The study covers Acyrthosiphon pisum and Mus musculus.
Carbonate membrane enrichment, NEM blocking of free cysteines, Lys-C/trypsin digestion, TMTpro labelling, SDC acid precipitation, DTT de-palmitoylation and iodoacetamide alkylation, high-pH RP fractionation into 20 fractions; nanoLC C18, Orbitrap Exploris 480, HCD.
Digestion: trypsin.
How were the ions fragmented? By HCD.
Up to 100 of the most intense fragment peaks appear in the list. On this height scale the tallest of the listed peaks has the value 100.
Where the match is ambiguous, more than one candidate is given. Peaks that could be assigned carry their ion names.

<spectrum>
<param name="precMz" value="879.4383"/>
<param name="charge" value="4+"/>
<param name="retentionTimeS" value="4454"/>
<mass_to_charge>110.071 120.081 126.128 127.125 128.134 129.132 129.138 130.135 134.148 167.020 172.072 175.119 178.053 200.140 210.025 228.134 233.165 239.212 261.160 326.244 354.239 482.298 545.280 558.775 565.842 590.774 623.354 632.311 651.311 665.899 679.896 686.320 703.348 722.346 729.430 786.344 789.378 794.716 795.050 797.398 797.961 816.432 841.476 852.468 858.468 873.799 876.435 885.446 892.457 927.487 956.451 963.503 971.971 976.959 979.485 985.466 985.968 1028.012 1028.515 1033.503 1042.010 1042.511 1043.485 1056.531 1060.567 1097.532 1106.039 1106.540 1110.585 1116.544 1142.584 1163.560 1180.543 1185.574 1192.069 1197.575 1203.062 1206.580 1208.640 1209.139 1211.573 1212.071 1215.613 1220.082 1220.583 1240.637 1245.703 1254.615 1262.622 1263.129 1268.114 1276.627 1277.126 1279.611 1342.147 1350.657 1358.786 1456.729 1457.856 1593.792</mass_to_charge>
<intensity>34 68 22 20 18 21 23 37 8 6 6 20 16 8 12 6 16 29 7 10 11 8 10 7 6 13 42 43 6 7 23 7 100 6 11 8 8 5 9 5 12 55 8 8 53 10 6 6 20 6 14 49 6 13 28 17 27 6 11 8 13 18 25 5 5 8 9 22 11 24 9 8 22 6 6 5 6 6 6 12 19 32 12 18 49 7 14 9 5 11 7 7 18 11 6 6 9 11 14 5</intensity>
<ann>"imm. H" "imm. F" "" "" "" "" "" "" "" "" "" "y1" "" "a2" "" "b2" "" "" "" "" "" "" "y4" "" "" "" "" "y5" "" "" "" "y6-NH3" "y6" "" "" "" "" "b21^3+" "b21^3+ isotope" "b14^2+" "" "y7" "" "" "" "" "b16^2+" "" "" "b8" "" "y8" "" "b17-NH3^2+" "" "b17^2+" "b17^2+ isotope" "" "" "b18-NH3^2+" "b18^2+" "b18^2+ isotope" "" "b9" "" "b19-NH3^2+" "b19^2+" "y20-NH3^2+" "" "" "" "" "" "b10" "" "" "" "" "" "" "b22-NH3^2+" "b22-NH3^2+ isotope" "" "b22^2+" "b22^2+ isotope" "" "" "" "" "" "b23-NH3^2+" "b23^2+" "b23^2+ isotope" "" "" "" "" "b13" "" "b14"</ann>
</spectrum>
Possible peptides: {"QVVSRDLEEETGLHTGW[Dioxidation]IQNGGLFIASNQQR": "high, 90%"}
PTMs: dioxidation on W17
Elemental formula: C150H236N46O52
Mass error: +0.1 ppm
Intensity explained: 47%
Backbone bonds with an ion: 18 of 30
Source protein: Sarcosine dehydrogenase, mitochondrial (Sardh, Q99LB7)
Observed mass: 3513.724 Da
Residues the ladder does not order: Q1-V2, V3-E8, T11-L13, T15-G16, N20-G21, N28-Q30